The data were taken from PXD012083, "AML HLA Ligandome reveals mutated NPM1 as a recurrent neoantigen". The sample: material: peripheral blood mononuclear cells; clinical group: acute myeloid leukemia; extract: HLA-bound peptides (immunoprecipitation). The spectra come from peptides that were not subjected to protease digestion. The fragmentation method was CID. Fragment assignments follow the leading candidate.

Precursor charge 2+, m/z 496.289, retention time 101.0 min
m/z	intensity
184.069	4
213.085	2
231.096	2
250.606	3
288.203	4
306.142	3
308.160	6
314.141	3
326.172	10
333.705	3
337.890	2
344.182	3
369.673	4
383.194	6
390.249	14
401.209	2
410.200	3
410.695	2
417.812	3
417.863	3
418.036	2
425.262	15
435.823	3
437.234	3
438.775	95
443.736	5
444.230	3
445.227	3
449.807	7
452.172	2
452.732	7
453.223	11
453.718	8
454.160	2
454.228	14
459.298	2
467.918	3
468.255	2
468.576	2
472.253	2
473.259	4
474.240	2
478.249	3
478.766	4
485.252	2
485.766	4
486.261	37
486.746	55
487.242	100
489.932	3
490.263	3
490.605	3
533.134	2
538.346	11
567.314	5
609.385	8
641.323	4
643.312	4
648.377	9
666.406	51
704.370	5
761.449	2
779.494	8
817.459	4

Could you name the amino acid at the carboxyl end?
Arginine (R).

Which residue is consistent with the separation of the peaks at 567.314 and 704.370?
Gap 137.056: histidine (H), residue mass 137.059.

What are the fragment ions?
y2+ = 288.203, y3+ = 425.262, y4+ = 538.346, y5+ = 609.385, y6+ = 666.406, y6++ = 333.705, y7+ = 779.494, y7++ = 390.249, y8++ = 438.775, b2+ = 213.085, b3+ = 326.172, b4+ = 383.194, b5+ = 454.228, b6+ = 567.314, b7+ = 704.370, b8+ = 817.459, b3-H2O+ = 308.160

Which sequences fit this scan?
DPLGAIHLR, confident

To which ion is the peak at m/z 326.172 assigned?
m/z 326.172 is labelled b3+, which refers to the first 3 residues (DPL), charge 1+.

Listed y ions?
y2, y3, y4, y5, y6, y7 and y8.